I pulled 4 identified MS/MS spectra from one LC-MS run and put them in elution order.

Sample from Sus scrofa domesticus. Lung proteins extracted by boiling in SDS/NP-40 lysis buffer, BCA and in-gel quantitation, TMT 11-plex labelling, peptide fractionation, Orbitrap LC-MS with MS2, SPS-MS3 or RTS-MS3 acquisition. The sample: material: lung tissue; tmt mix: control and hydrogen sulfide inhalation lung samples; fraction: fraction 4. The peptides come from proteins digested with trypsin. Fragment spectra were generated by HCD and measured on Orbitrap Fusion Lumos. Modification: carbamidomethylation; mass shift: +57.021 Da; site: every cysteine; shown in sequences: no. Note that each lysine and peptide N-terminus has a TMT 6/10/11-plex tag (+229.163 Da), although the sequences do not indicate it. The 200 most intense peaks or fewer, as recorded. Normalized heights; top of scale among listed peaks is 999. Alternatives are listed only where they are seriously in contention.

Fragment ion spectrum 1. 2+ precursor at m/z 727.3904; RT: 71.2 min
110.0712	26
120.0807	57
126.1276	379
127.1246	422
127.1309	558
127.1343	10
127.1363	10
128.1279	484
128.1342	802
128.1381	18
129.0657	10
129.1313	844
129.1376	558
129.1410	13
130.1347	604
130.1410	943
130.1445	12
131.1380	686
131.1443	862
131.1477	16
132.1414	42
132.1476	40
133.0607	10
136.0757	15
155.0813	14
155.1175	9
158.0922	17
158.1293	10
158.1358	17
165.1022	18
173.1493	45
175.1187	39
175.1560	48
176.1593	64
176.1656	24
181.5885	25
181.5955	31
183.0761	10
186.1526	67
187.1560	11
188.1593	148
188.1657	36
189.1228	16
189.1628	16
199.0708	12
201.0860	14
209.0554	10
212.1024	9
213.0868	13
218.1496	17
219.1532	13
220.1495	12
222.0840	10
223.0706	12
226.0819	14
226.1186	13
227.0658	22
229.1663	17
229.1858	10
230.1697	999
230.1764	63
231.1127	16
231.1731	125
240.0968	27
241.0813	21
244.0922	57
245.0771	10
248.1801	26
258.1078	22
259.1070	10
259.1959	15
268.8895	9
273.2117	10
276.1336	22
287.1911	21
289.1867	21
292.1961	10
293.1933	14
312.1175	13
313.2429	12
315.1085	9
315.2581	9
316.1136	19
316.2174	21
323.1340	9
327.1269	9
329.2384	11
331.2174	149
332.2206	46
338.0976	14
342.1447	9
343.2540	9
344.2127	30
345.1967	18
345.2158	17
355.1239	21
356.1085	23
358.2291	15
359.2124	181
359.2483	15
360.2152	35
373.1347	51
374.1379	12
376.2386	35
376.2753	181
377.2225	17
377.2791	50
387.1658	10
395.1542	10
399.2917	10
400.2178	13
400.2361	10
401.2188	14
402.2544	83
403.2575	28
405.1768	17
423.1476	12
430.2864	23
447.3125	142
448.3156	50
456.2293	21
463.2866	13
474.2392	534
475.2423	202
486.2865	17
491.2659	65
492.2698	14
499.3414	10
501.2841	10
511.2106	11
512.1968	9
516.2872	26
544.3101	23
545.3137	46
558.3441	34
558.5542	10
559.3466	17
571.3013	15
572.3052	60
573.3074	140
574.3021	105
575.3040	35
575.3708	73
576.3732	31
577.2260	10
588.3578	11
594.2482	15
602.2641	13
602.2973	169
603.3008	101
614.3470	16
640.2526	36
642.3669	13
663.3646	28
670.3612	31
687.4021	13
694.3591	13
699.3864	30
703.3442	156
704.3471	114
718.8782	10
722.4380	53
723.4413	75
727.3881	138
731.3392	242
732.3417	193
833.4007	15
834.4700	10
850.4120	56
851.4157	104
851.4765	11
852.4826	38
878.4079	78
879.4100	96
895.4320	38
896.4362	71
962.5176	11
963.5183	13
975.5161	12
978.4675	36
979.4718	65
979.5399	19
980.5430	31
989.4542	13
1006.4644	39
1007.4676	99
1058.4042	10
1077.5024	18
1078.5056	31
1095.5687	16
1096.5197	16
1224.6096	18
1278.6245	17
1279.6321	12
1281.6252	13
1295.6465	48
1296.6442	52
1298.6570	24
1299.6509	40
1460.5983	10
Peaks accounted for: 376.2753: y1, 447.3125: y2, 575.3708: y3, 722.4380: y4, 851.4765: y5, 979.5399: y6, 359.2124: b1, 474.2392: b2, 602.2973: b3, 731.3392: b4, 878.4079: b5, 1006.4644: b6, 1077.5024: b7, 359.2483: y1-NH3, 430.2864: y2-NH3, 558.3441: y3-NH3, 962.5176: y6-NH3, 456.2293: b2-H2O, 331.2174: a1, 574.3021: a3, 703.3442: a4, 850.4120: a5, 978.4675: a6, 355.1239: int. DQE-H2O, 373.1347: int. DQE, 387.1658: int. QEF-H2O, 405.1768: int. QEF, 120.0807: F immonium, 230.1697: tag ion, 126.1276: reporter ion, 127.1246: reporter ion, 127.1309: reporter ion, 127.1343: reporter ion, 127.1363: reporter ion, 128.1279: reporter ion, 128.1342: reporter ion, 128.1381: reporter ion, 129.1313: reporter ion, 129.1376: reporter ion, 129.1410: reporter ion, 130.1347: reporter ion, 130.1410: reporter ion, 130.1445: reporter ion, 131.1380: reporter ion, 131.1443: reporter ion, 131.1477: reporter ion, 132.1414: reporter ion 13C, 132.1476: reporter ion 13C, 231.1731: tag ion 13C, 332.2206: a1 13C, 360.2152: b1 13C, 374.1379: int. DQE 13C, 377.2791: y1 13C, 448.3156: y2 13C, 475.2423: b2 13C, 559.3466: y3-NH3 13C, 575.3040: a3 13C, 576.3732: y3 13C, 603.3008: b3 13C, 704.3471: a4 13C, 723.4413: y4 13C, 732.3417: b4 13C, 851.4157: a5 13C, 852.4826: y5 13C, 879.4100: b5 13C, 963.5183: y6-NH3 13C, 979.4718: a6 13C, 980.5430: y6 13C, 1007.4676: b6 13C, 1078.5056: b7 13C
Match: EDQEFQAK with an M+1 precursor
Assignment confidence: secure, 99%

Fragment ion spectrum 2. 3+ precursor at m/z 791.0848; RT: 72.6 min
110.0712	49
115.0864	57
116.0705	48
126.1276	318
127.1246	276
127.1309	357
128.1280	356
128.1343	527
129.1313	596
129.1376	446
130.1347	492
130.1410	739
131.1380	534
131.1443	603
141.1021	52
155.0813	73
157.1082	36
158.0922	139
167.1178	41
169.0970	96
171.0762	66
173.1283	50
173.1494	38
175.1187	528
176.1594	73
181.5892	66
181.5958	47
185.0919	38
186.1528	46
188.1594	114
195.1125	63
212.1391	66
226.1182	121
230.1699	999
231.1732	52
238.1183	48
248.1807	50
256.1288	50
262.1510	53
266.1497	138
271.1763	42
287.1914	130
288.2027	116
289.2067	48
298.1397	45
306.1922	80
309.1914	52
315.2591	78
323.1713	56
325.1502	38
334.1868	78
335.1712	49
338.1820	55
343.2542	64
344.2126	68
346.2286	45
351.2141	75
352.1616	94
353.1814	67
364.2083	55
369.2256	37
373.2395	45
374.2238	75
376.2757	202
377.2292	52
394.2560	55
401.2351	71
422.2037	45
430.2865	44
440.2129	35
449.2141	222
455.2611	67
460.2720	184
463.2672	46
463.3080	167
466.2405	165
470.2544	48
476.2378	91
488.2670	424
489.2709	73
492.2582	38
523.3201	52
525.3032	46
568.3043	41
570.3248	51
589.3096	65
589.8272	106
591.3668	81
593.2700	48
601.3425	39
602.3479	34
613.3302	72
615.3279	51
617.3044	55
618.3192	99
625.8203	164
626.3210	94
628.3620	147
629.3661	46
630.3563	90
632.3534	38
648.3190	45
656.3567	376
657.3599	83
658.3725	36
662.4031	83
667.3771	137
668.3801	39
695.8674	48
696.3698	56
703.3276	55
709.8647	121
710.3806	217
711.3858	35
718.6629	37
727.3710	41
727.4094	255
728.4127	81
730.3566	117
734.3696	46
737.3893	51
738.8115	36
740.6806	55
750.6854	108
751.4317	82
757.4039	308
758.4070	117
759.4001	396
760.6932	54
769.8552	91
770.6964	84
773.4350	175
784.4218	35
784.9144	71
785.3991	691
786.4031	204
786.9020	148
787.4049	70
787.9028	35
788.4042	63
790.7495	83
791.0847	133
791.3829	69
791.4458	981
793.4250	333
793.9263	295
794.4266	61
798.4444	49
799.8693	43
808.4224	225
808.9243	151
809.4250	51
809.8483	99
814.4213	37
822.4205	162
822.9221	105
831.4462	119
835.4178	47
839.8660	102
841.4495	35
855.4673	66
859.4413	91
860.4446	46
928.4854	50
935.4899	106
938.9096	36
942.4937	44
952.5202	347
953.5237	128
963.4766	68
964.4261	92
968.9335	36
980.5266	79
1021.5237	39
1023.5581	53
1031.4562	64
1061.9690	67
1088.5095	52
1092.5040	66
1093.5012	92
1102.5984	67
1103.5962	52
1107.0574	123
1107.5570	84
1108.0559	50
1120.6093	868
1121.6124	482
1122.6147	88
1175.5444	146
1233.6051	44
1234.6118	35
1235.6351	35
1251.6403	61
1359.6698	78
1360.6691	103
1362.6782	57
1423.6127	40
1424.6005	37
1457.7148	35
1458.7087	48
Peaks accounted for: 175.1187: y1, 288.2027: y2, 630.3563: y6, 727.4094: y7, 364.2083: y7²⁺, 798.4444: y8, 855.4673: y9, 952.5202: y10, 1023.5581: y11, 1120.6093: y12, 1235.6351: y13, 618.3192: y13²⁺, 696.3698: y14²⁺, 793.4250: y16²⁺, 287.1914: b1, 344.2126: b2, 401.2351: b3, 488.2670: b4, 656.3567: b6, 785.3991: b7, 568.3043: b10²⁺, 625.8203: b11²⁺, 709.8647: b13²⁺, 822.4205: b16²⁺, 157.1082: y1-H2O, 158.0922: y1-NH3, 271.1763: y2-NH3, 613.3302: y6-NH3, 710.3806: y7-NH3, 935.4899: y10-NH3, 1102.5984: y12-H2O, 784.4218: y16-H2O²⁺, 784.9144: y16-NH3²⁺, 470.2544: b4-H2O, 1233.6051: b11-NH3, 617.3044: b11-NH3²⁺, 373.2395: a3, 460.2720: a4, 628.3620: a6, 757.4039: a7, 790.7495: precursor³⁺, 141.1021: int. PA-CO, 155.0813: int. PG, 167.1178: int. PP-CO, 169.0970: int. PA, 185.0919: int. SP, 195.1125: int. PP, 226.1182: int. APG, 238.1183: int. SPA-H2O, 256.1288: int. SPA, 266.1497: int. PAP, 298.1397: int. PAE, 323.1713: int. PAPG, 351.2141: int. PPR, 353.1814: int. PPAS, 440.2129: int. PPASS, 466.2405: int. PPRD, 230.1699: tag ion, 126.1276: reporter ion, 127.1246: reporter ion, 127.1309: reporter ion, 128.1280: reporter ion, 128.1343: reporter ion, 129.1313: reporter ion, 129.1376: reporter ion, 130.1347: reporter ion, 130.1410: reporter ion, 131.1380: reporter ion, 131.1443: reporter ion, 231.1732: tag ion 13C, 289.2067: y2 13C, 489.2709: b4 13C, 626.3210: b11²⁺ 13C, 629.3661: a6 13C, 657.3599: b6 13C, 711.3858: y7-NH3 13C, 728.4127: y7 13C, 758.4070: a7 13C, 786.4031: b7 13C, 787.4049: b7 13C2, 788.4042: b7 13C3, 791.0847: precursor³⁺ 13C, 793.9263: y16²⁺ 13C, 794.4266: y16²⁺ 13C2, 822.9221: b16²⁺ 13C, 953.5237: y10 13C, 1103.5962: y12-H2O 13C, 1121.6124: y12 13C, 1122.6147: y12 13C2, 1234.6118: b11-NH3 13C
Match: GGGSPAEPPRDPAPGAPPASSLR with an M+1 precursor
Assignment confidence: secure, 99%

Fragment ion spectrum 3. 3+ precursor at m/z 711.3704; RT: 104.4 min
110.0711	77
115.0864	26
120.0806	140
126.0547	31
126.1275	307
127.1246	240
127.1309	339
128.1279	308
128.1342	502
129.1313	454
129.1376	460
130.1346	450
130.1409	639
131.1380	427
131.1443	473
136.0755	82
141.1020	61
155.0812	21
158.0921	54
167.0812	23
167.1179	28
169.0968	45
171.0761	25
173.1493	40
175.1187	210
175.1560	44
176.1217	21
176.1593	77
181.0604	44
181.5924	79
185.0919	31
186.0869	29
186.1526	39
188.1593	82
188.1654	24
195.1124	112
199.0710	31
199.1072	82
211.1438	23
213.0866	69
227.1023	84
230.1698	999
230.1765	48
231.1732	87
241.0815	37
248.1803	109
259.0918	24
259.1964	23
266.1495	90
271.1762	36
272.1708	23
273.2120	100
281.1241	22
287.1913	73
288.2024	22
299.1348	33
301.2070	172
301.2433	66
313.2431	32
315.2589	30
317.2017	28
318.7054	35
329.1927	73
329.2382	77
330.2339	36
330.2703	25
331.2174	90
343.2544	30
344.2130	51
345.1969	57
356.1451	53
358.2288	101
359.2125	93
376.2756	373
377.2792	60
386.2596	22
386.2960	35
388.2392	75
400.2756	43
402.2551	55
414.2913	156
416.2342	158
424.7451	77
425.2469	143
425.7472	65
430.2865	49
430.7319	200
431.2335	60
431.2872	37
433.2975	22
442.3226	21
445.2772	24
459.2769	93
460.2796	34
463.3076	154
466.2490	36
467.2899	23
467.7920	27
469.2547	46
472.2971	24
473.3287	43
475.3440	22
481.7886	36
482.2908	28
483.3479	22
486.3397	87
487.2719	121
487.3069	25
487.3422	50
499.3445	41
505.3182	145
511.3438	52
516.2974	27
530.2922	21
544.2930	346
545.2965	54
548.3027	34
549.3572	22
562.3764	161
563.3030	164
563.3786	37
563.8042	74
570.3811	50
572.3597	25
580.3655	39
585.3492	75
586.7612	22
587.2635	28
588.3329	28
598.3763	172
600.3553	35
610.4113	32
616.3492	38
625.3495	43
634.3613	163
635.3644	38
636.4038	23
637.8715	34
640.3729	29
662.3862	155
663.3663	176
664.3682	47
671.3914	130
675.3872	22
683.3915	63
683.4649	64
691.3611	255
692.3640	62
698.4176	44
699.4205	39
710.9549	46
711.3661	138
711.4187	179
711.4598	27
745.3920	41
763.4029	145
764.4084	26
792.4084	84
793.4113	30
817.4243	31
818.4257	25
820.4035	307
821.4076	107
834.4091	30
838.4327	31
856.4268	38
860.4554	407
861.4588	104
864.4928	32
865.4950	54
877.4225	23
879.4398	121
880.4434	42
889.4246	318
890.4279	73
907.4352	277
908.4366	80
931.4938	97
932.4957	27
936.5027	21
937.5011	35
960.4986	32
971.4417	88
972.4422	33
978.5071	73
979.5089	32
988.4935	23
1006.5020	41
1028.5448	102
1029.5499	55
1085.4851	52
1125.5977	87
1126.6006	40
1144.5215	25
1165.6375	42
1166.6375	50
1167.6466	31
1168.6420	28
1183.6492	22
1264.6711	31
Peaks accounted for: 376.2756: y1, 505.3182: y2, 634.3613: y3, 763.4029: y4, 860.4554: y5, 430.7319: y5²⁺, 931.4938: y6, 466.2490: y6²⁺, 1028.5448: y7, 1125.5977: y8, 563.3030: y8²⁺, 287.1913: b1, 416.2342: b2, 487.2719: b3, 544.2930: b4, 691.3611: b5, 820.4035: b6, 907.4352: b7, 1006.5020: b8, 487.3069: y2-H2O, 616.3492: y3-H2O, 745.3920: y4-H2O, 889.4246: b7-H2O, 988.4935: b8-H2O, 259.1964: a1, 388.2392: a2, 459.2769: a3, 516.2974: a4, 663.3663: a5, 792.4084: a6, 879.4398: a7, 978.5071: a8, 266.1495: int. PPA, 356.1451: int. PEE, 120.0806: F immonium, 230.1698: tag ion, 126.1275: reporter ion, 127.1246: reporter ion, 127.1309: reporter ion, 128.1279: reporter ion, 128.1342: reporter ion, 129.1313: reporter ion, 129.1376: reporter ion, 130.1346: reporter ion, 130.1409: reporter ion, 131.1380: reporter ion, 131.1443: reporter ion, 231.1732: tag ion 13C, 377.2792: y1 13C, 431.2335: y5²⁺ 13C, 460.2796: a3 13C, 545.2965: b4 13C, 563.8042: y8²⁺ 13C, 635.3644: y3 13C, 664.3682: a5 13C, 692.3640: b5 13C, 764.4084: y4 13C, 793.4113: a6 13C, 821.4076: b6 13C, 861.4588: y5 13C, 880.4434: a7 13C, 890.4279: b7-H2O 13C, 908.4366: b7 13C, 932.4957: y6 13C, 979.5089: a8 13C, 1029.5499: y7 13C, 1126.6006: y8 13C
Match: GEAGFESVPPAPEEEK with an M+1 precursor
Assignment confidence: secure, 99%

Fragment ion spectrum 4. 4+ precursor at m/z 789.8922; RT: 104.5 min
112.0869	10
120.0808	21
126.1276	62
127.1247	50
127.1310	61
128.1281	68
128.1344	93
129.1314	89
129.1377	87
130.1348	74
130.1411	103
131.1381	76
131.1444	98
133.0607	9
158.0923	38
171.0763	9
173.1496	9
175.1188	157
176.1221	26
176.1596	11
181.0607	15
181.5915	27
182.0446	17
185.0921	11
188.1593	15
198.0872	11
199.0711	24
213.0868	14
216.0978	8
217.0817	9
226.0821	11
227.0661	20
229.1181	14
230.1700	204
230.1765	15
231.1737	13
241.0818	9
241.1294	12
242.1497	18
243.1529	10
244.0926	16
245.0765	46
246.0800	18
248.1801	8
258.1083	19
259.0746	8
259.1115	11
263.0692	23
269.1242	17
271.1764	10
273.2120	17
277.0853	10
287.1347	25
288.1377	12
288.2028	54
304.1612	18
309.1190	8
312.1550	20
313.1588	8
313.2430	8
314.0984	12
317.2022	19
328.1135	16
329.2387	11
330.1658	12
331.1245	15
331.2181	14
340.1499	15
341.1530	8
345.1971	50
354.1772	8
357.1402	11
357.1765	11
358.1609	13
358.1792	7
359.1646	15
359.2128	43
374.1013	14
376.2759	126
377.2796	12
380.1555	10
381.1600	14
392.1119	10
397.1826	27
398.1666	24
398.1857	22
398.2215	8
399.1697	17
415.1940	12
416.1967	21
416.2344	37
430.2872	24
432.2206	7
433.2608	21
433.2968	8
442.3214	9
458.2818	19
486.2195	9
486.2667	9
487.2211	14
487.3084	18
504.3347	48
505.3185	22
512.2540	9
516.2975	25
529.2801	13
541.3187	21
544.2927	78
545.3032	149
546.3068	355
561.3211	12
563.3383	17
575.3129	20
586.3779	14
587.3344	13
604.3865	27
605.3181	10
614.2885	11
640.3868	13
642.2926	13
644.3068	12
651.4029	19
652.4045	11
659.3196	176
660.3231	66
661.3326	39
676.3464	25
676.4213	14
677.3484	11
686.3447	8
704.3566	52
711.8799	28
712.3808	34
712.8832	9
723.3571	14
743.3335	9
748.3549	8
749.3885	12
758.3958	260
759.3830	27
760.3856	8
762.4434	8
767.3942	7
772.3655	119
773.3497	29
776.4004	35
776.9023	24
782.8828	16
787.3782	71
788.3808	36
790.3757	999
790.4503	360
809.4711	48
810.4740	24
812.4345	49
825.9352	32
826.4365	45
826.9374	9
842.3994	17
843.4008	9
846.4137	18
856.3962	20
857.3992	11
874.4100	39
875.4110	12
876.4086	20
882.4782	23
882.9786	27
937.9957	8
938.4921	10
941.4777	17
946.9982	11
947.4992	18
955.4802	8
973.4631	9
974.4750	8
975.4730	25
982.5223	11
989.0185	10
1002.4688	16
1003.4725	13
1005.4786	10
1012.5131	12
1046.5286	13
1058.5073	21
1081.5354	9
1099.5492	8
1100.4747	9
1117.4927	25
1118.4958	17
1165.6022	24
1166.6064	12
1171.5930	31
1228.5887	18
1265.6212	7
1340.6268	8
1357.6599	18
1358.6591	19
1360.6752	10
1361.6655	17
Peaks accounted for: 376.2759: y1, 504.3347: y2, 651.4029: y3, 809.4711: y5, 1165.6022: y9, 711.8799: y11²⁺, 776.4004: y12²⁺, 825.9352: y13²⁺, 882.4782: y14²⁺, 946.9982: y15²⁺, 359.2128: b1, 416.2344: b2, 544.2927: b3, 659.3196: b4, 787.3782: b5, 874.4100: b6, 1002.4688: b7, 1117.4927: b8, 487.3084: y2-NH3, 767.3942: y12-H2O²⁺, 937.9957: y15-H2O²⁺, 938.4921: y15-NH3²⁺, 398.2215: b2-H2O, 642.2926: b4-NH3, 856.3962: b6-H2O, 1100.4747: b8-NH3, 331.2181: a1, 516.2975: a3, 759.3830: a5, 846.4137: a6, 974.4750: a7, 312.1550: int. VET-H2O, 330.1658: int. VET, 331.1245: int. DQS, 357.1402: int. PSGD, 374.1013: int. DM(+15.99)E-H2O, 392.1119: int. DM(+15.99)E, 486.2667: int. VETR, 112.0869: R-NH3 immonium, 120.0808: F immonium, 230.1700: tag ion, 126.1276: reporter ion, 127.1247: reporter ion, 127.1310: reporter ion, 128.1281: reporter ion, 128.1344: reporter ion, 129.1314: reporter ion, 129.1377: reporter ion, 130.1348: reporter ion, 130.1411: reporter ion, 131.1381: reporter ion, 131.1444: reporter ion, 231.1737: tag ion 13C, 313.1588: int. VET-H2O 13C, 377.2796: y1 13C, 652.4045: y3 13C, 660.3231: b4 13C, 661.3326: b4 13C2, 712.3808: y11²⁺ 13C, 712.8832: y11²⁺ 13C2, 760.3856: a5 13C, 776.9023: y12²⁺ 13C, 788.3808: b5 13C, 810.4740: y5 13C, 826.4365: y13²⁺ 13C, 826.9374: y13²⁺ 13C2, 857.3992: b6-H2O 13C, 875.4110: b6 13C, 882.9786: y14²⁺ 13C, 947.4992: y15²⁺ 13C, 1003.4725: b7 13C, 1118.4958: b8 13C, 1166.6064: y9 13C
Match: EGQDQSQDM(+15.99)ELVETRPSGDGTFQK
Assignment confidence: probable, 90%